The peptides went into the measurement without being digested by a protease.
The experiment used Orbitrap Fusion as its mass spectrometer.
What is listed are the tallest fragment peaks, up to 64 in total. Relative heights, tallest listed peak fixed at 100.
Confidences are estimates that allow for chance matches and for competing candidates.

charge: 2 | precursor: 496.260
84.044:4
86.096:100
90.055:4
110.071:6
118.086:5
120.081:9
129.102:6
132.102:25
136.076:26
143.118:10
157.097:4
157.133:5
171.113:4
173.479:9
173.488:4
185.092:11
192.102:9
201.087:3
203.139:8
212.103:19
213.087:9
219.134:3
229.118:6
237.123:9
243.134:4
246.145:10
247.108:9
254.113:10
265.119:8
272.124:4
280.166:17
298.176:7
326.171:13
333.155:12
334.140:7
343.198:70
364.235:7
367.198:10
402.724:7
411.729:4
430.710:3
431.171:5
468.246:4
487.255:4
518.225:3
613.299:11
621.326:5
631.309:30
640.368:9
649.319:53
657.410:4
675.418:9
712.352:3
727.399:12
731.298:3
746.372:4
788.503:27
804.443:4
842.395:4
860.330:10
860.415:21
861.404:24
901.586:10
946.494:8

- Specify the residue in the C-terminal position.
  L/I = leucine or isoleucine.

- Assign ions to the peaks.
  86.096 imm L/I, 132.102 y1, 136.076 imm Y, 157.097 int. SP-CO, 185.092 int. SP, 212.103 int. PN, 229.118 y2-NH3, 237.123 a2, 246.145 y2, 247.108 b2-H2O, 254.113 int. SPS-H2O, 265.119 b2, 272.124 int. SPS, 280.166 int. PSL-H2O, 298.176 int. PSL, 326.171 y3-NH3, 334.140 b3-H2O, 343.198 y3, 487.255 precursor-H2O^2, 518.225 b5-H2O, 621.326 a6, 631.309 b6-H2O, 640.368 y6, 649.319 b6, 727.399 y7, 746.372 b7, 860.415 b8

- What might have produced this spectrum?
  YTSPSLPNI
Probability: 0.99

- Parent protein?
  Histone deacetylase 9 (HDAC9, Q9UKV0), residues 322 to 330 (shared; other genes: 2).

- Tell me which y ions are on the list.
  y1, y2, y3, y6 and y7.

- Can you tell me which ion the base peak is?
  The peak at m/z 86.096 is assigned to imm L/I, which represents the immonium ion of leucine or isoleucine.

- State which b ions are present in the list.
  b2, b6, b7 and b8.